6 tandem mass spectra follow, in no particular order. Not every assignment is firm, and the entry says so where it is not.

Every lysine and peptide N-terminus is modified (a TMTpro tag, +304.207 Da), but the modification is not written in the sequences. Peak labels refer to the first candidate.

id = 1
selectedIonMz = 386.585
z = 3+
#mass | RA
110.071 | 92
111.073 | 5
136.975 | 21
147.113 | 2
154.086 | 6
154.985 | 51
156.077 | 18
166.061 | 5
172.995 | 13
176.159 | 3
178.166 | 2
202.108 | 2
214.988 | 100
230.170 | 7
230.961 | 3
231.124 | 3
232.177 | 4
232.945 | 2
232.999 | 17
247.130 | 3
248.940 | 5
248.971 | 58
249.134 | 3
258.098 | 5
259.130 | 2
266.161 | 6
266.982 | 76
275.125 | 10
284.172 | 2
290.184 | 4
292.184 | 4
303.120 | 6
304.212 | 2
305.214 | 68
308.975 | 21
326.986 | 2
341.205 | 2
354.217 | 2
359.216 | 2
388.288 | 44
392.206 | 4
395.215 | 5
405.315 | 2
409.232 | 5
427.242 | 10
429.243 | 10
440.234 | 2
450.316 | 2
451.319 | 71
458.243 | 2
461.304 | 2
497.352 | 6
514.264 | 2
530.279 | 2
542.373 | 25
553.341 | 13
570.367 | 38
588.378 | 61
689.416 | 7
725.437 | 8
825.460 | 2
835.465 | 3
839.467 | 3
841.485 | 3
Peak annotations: no ion series assigned
Interpretation: no peptide assigned
Neutral mass: 1156.733 Da

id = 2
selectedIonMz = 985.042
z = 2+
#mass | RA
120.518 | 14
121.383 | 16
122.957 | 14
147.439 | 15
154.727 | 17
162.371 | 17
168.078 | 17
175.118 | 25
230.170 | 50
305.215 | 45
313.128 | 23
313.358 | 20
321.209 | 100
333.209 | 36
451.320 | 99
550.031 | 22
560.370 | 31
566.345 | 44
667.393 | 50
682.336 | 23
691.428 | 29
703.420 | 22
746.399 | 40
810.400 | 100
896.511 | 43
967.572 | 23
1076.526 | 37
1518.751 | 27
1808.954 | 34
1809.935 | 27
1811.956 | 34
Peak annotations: no ion series assigned
Interpretation: unidentified
Neutral mass: 1968.069 Da

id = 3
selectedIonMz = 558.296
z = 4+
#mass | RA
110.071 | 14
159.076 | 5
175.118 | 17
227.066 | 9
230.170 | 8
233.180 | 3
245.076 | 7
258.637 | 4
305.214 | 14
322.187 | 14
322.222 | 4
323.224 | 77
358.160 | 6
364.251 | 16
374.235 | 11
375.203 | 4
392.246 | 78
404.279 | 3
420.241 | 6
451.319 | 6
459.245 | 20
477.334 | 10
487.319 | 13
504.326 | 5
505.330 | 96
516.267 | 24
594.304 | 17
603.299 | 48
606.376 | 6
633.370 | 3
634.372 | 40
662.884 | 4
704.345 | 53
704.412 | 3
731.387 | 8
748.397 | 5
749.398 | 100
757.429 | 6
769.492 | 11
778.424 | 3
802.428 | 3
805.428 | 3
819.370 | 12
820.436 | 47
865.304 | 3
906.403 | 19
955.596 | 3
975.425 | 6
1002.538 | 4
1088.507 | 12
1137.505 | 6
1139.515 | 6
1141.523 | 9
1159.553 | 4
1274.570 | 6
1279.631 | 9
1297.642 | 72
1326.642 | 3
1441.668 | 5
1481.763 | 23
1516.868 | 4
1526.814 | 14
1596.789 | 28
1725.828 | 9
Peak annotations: no ion series assigned
Interpretation: not identified
Neutral mass: 2229.155 Da

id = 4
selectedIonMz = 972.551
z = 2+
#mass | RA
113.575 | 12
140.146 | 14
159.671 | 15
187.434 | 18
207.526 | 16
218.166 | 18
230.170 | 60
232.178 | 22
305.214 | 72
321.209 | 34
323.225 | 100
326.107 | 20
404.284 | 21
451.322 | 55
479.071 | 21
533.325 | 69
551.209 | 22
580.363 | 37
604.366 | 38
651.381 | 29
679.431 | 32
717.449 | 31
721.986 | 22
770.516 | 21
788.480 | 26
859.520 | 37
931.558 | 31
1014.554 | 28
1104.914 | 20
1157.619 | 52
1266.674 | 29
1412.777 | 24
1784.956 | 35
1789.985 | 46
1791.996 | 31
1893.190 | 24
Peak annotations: no ion series assigned
Interpretation: none found
Neutral mass: 1943.087 Da

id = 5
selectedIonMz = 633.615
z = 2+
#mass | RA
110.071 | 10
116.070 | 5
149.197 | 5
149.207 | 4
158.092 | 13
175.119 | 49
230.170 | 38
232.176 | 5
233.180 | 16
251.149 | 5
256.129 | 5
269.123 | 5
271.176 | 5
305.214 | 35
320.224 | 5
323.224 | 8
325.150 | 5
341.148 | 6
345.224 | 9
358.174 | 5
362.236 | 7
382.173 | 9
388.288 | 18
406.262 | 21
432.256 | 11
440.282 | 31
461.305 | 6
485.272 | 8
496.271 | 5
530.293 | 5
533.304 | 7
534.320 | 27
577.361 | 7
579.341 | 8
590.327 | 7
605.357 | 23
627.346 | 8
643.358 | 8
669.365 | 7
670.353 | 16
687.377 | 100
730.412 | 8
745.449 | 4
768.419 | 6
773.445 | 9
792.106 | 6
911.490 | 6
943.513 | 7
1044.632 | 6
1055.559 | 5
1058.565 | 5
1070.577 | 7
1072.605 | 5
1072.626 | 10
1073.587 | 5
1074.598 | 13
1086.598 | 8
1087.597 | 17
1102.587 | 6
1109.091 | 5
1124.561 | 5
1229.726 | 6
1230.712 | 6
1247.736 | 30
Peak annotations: no ion series assigned
Interpretation: no confident match
Neutral mass: 1265.215 Da

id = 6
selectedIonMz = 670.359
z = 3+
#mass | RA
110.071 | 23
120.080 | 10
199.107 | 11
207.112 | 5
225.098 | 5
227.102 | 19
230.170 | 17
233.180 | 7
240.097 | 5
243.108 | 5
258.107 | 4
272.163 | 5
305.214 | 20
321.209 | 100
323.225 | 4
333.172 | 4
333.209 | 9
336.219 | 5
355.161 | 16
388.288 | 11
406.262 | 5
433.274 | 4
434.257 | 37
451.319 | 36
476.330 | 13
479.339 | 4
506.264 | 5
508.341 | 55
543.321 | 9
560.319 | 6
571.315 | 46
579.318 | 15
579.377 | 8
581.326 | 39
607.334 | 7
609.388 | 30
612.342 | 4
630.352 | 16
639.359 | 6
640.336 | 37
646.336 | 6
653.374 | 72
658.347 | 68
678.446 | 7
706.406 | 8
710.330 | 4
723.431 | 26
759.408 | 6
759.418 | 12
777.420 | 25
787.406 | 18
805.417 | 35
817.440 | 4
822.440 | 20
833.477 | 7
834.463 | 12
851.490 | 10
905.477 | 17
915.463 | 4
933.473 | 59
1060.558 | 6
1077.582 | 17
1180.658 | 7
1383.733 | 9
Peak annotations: no ion series assigned
Interpretation: no peptide assigned
Neutral mass: 2008.055 Da

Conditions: The origin of the sample is Mus musculus. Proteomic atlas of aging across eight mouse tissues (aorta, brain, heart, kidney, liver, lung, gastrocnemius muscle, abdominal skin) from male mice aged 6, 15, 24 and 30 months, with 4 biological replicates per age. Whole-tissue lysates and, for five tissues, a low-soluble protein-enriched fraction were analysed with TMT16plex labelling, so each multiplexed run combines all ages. Protease for the digest: trypsin. For these measurements the instrument was Orbitrap Fusion Lumos.